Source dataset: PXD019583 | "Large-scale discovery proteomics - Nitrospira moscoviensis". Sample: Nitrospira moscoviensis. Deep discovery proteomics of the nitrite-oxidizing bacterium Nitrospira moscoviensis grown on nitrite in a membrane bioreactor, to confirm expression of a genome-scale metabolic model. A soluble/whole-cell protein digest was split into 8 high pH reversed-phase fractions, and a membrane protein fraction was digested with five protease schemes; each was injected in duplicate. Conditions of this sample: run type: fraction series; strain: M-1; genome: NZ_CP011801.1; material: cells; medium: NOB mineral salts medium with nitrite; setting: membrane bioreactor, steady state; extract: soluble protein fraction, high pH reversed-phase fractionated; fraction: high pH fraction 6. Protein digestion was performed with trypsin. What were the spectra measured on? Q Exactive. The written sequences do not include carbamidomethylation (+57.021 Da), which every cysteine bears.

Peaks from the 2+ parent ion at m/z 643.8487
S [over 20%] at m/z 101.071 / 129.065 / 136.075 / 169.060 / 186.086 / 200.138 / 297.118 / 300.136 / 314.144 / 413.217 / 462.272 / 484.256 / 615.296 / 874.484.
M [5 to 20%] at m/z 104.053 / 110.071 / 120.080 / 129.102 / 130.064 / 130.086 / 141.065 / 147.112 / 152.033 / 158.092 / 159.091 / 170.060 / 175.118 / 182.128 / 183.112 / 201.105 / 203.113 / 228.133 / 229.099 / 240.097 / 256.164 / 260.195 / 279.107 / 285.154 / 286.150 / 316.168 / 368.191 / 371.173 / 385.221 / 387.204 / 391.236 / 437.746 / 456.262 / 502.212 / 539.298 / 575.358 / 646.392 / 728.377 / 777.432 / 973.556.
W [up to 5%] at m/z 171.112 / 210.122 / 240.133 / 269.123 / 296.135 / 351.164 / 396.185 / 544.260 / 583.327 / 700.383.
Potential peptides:
1. GQQVPMALAMLK: 0.99
Modifications: none
Monoisotopic mass: 1285.6886 Da
Precursor mass error: -4.5 ppm
Intensity explained: 73%
Backbone bonds with an ion: 10 of 11
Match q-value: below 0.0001
Measured neutral mass: 1285.683 Da
Fragment ions: 101.071: immonium Q | 104.053: immonium M | 129.102: y1-H2O+ | 130.086: y1-NH3+ | 147.112: y1+ | 158.092: a2+ | 169.060: b2-NH3+ | 186.086: b2+ | 200.138: internal QV-CO | 201.105: internal PM-CO | 228.133: internal QV | 229.099: internal PM | 256.164: internal ALA | 260.195: y2+ | 286.150: a3+ | 296.135: b3-H2O+ | 297.118: b3-NH3+ | 300.136: internal PMA | 314.144: b3+ | 316.168: internal MAL | 387.204: internal MALA | 391.236: y3+ | 396.185: b4-NH3+ | 413.217: internal PMAL | 437.746: y8++ | 462.272: y4+ | 484.256: internal PMALA | 575.358: y5+ | 615.296: internal PMALAM | 646.392: y6+ | 777.432: y7+ | 874.484: y8+ | 973.556: y9+